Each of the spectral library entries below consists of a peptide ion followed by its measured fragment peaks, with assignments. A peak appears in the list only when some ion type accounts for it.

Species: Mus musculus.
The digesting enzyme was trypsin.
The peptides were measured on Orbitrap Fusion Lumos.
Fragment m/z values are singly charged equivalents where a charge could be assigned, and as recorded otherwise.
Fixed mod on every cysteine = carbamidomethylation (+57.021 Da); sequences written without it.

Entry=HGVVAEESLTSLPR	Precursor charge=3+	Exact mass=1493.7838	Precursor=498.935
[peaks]
(175.119 101) [y1]
(195.087 60) [b2]
(255.146 121) [y2-NH3]
(272.171 167) [y2]
(294.154 105) [b3]
(297.155 93) [b6++]
(385.258 74) [y3]
(393.225 109) [b4]
(464.261 285) [b5]
(472.288 482) [y4]
(573.336 999) [y5]
(593.305 312) [b6]
(722.350 152) [b7]
(773.452 143) [y7]
(791.366 365) [b8-H2O]
(809.378 375) [b8]
Posterior probability: 0.99